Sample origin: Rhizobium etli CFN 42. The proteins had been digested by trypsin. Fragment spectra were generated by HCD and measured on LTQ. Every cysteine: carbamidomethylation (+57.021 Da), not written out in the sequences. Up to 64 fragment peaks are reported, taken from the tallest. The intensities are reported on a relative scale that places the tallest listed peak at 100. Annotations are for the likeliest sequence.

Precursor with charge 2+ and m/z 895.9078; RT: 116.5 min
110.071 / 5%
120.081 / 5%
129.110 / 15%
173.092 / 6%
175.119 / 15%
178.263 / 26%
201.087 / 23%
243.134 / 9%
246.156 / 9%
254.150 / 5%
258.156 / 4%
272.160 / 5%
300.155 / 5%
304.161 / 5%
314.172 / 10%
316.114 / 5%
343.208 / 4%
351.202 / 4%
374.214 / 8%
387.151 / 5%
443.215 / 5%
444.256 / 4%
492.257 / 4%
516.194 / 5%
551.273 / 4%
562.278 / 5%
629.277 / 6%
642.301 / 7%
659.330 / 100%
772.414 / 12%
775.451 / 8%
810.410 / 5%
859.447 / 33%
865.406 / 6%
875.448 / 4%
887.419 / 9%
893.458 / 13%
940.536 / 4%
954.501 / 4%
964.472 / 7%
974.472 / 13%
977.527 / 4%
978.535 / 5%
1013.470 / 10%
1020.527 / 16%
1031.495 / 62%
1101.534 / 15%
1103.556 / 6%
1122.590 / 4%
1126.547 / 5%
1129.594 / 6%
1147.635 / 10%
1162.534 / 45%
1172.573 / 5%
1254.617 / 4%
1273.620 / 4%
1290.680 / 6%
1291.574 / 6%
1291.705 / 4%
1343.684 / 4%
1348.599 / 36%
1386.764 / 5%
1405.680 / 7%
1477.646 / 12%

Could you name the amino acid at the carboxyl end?
R, that is, arginine.

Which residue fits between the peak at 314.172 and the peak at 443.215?
With a residue mass of 129.043, glutamate (E) matches the gap of 129.043.

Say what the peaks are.
175.119 -> y1+ +R, 246.156 -> y2+ +A, 374.214 -> y3+ +Q, 562.278 -> y5+ +GM, 659.330 -> y6+ +P, 772.414 -> y7+ +L, 859.447 -> y8+ +S, 974.472 -> y9+ +D, 1031.495 -> y10+ +G, 1162.534 -> y11+ +M, 1291.574 -> y12+ +E, 1348.599 -> y13+ +G, 1477.646 -> y14+ +E, 201.087 -> b2+ +AE, 314.172 -> b3+ +I, 443.215 -> b4+ +E, 629.277 -> b6+ +GE, 642.301 -> y6-NH3+, 173.092 -> a2+, 243.134 -> EI internal, 300.155 -> IEG internal, 316.114 -> EGE internal

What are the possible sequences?
#1 AEIEGEMGDSLPGMQAR (confidence 0.99)

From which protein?
Protein RecA (recA, Q2K7T3), residues 164 to 180.